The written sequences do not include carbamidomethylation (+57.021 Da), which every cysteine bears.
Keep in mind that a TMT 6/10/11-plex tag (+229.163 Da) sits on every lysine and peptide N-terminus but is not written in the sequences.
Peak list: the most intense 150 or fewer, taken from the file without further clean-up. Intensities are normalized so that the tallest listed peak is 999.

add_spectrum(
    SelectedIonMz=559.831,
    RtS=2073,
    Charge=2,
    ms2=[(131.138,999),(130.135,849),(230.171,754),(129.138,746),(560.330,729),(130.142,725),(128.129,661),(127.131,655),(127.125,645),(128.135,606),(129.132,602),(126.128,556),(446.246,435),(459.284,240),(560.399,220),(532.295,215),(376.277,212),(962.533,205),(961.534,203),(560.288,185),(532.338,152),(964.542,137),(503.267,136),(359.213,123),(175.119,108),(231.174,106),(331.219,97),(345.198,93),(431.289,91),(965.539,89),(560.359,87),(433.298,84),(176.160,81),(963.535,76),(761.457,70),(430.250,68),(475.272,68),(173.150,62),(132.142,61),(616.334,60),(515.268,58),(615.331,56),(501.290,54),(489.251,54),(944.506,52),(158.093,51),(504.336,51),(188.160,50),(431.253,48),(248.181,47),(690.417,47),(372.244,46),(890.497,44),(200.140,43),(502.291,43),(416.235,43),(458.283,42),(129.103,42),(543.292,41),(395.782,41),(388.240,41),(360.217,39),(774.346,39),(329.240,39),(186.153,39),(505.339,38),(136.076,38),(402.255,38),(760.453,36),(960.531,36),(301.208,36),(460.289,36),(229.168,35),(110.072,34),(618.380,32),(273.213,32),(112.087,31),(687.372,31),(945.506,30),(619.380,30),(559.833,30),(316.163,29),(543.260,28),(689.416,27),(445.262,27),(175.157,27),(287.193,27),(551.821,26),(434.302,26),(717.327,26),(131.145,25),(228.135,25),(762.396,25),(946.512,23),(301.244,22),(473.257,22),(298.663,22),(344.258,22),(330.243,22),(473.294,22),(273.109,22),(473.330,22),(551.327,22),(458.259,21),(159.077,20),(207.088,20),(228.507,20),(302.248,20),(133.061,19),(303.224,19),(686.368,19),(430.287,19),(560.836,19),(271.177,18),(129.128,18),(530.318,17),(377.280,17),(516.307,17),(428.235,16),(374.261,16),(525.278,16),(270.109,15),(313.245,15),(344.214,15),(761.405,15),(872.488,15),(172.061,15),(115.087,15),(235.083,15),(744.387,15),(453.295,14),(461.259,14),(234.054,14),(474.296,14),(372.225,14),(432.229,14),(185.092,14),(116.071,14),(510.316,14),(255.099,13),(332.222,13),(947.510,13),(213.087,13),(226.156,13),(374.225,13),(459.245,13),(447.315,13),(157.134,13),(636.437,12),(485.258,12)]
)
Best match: EAANAGK
Chance of being right: 98%
Elemental formula: C42[13C]8H85N11[15N]2O15
Theoretical neutral mass: 1117.6497 Da
Explained intensity: 59%
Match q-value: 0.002
Order not shown by the fragments: none
Ion assignments: reporter ion 126.128, reporter ion 127.125, reporter ion 127.131, reporter ion 128.129, reporter ion 128.135, reporter ion 129.128, reporter ion 129.132, reporter ion 129.138, reporter ion 130.135, reporter ion 130.142, reporter ion 131.138, reporter ion 131.145, reporter ion M+1 132.142, intact tag 230.171, intact tag M+1 231.174, a1+ 331.219, a1+ M+1 332.222, b1+ 359.213, b1+ M+1 360.217, y1+ 376.277, y1+ M+1 377.280, a2+ 402.255, b2+ 430.250, y2+ 433.298, y2+ M+1 434.302, a3+ 473.294, a3+ M+1 474.296, b3+ 501.290, y3+ 504.336, prec++ 559.833, b4+ 615.331, y4+ 618.380, b5+ 686.368, y5+ 689.416, y6+ 760.453

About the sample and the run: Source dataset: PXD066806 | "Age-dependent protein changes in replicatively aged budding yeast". The sample was obtained from Saccharomyces cerevisiae. The sample: strain: BY4743 (diploid); material: isolated nuclei. The peptides come from proteins digested with trypsin. Acquisition was done on Q Exactive.